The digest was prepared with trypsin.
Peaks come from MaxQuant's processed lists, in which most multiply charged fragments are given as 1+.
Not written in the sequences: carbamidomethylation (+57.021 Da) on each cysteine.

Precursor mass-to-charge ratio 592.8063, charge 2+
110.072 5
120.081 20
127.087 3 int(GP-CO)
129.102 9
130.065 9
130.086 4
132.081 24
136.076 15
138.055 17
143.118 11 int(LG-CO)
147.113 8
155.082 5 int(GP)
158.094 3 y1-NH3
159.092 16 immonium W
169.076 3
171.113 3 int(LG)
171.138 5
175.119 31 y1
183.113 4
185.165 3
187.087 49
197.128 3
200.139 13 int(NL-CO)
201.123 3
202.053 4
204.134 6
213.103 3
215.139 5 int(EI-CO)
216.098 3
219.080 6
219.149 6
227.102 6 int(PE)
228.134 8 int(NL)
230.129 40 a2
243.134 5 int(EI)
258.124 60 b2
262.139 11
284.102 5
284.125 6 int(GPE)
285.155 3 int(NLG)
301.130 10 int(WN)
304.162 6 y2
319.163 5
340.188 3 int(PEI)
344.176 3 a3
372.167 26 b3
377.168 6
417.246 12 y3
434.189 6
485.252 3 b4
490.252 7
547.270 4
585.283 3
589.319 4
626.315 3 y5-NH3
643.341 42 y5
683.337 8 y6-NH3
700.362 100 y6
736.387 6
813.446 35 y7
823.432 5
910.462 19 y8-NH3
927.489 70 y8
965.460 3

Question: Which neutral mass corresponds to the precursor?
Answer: 1183.598 Da, calculated as (m/z − 1.00728) × 2.

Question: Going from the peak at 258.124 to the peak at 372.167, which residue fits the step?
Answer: The match is asparagine (N): gap 114.043, residue mass 114.043.

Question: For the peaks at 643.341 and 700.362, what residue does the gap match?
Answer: Delta = 57.021; match: glycine (G) (residue mass 57.021).

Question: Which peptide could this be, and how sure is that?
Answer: AWNLGPEIER, almost certain, 99%